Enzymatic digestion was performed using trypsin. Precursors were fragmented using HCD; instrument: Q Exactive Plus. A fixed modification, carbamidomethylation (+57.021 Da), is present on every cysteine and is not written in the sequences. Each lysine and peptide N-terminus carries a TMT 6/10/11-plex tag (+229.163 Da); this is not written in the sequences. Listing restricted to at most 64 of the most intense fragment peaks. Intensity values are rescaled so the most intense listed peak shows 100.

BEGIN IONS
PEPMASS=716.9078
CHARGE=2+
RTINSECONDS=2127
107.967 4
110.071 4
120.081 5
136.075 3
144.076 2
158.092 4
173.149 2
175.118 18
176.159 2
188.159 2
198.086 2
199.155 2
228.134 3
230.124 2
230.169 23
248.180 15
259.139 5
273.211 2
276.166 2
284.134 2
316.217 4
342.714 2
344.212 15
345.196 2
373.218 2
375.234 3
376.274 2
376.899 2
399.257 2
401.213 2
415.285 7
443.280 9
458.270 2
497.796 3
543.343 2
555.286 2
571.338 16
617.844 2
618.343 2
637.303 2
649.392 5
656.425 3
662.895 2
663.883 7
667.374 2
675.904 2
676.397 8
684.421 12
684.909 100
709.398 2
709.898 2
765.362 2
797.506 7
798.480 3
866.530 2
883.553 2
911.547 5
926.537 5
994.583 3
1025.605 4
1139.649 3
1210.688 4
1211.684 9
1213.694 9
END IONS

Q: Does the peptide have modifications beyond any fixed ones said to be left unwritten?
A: Yes, the peptide carries oxidation on M7.

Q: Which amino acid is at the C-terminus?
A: Arginine, symbol R.

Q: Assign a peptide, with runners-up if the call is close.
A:
- NVQILNM[+15.9949]VTR | 0.99

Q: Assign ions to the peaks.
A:
mz,ion
158.092,y1-NH3
175.118,y1
230.169,tag ion
259.139,y2-NH3
276.166,y2
316.217,a1
344.212,b1
375.234,y3
415.285,a2
443.280,b2
458.270,y4-CH4SO
543.343,a3
571.338,b3
656.425,a4
684.421,b4
684.909,precursor-CH4SO 2+
797.506,b5
798.480,y7-CH4SO
883.553,a6
911.547,b6
926.537,y8-CH4SO
994.583,b7-CH4SO
1025.605,y9-CH4SO
1139.649,b8-H2O

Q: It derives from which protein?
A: Mitochondrial import inner membrane translocase subunit Tim23 (Timm23, Q9WTQ8), residues 113 to 122.